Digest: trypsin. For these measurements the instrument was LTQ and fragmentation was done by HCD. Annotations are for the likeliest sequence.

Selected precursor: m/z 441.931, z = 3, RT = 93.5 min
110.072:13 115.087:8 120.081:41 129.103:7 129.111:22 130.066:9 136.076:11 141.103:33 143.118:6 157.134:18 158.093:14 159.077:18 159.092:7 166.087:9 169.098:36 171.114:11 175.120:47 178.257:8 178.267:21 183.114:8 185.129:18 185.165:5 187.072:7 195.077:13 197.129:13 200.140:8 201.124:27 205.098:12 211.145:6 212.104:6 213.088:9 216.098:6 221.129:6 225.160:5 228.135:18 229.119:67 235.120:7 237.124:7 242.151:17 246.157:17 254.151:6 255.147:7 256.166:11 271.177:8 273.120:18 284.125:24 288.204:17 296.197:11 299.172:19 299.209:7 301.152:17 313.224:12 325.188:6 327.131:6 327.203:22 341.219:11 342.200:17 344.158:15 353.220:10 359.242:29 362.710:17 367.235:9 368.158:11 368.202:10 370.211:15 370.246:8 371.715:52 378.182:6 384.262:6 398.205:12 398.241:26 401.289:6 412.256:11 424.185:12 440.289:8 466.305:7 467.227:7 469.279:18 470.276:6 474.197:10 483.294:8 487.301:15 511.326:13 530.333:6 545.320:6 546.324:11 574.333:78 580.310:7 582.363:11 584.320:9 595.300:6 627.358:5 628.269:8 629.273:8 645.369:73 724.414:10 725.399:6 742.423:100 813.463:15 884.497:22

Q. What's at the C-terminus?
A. Arginine (R)

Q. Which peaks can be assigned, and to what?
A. 742.423 (y7), 574.333 (y5), 645.369 (y6), 371.715 (y7(2+)), 175.120 (y1), 359.242 (y3), 884.497 (y9), 327.203 (int AGVV), 157.134 (a2), 228.135 (int AGV), 185.129 (b2), 246.157 (y2), 362.710 (y7-H2O(2+)), 242.151 (b3), 487.301 (y4), 813.463 (y8), 158.093 (y1-NH3), 511.326 (b6), 313.224 (a4), 582.363 (b7), 256.166 (int GVV), 341.219 (b4), 724.414 (y7-H2O), 440.289 (b5), 470.276 (y4-NH3), 725.399 (y7-NH3), 627.358 (y6-H2O)

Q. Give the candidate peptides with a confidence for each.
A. IAGVVAAPASQLAR (confidence 99%)

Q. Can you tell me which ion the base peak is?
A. The peak at m/z 742.423 is y7: the last 7 residues (PASQLAR), charge 1+.

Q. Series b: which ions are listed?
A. b2, b3, b4, b5, b6 and b7.

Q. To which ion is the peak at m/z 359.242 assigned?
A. m/z 359.242 is due to y3, that is, the last 3 residues (LAR), charge 1+.